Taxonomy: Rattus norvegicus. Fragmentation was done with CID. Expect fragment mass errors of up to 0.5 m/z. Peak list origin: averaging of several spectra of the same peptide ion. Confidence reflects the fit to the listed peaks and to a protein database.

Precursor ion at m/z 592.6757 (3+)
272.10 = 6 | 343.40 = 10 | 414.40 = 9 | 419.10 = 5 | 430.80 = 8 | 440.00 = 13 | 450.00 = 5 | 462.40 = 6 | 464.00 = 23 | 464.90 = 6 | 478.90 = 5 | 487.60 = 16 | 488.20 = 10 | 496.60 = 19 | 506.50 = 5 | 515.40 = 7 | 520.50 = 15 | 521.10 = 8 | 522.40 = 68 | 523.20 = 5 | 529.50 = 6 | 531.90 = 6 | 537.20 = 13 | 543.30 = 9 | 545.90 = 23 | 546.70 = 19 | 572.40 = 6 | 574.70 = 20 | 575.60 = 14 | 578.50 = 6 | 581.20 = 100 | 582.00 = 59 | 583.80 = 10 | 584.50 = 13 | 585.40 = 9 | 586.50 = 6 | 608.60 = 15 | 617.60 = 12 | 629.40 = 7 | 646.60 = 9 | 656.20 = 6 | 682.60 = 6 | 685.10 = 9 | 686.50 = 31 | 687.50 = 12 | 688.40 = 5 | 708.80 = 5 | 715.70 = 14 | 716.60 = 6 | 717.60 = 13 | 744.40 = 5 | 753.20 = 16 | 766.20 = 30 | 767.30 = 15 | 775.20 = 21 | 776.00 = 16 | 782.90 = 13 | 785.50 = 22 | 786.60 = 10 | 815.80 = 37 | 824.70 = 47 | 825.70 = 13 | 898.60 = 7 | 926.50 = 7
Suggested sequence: KVTTLPHTLVGNTAAPR (99%)
Modified residues: none; Formula: C78H134N24O23; Calculated mass: 1775.0054 Da; Cleavages seen: 10 of 16; From protein: Patatin-like phospholipase domain-containing protein 7 (Pnpla7, Q5BK26)
Peaks accounted for: y3 = 343.40, y4 = 414.40, b8-H2O²⁺ = 430.80, b8²⁺ = 440.00, b9²⁺ = 496.60, b5 = 543.30, b10²⁺ = 545.90, b11²⁺ = 574.70, y12²⁺ = 617.60, y6 = 629.40, y7 = 686.50, y7 M+1 = 687.50, b14²⁺ = 717.60, b15²⁺ = 753.20, y15²⁺ = 775.20, y8 = 785.50, y8 M+1 = 786.60, y16²⁺ = 824.70, y9 = 898.60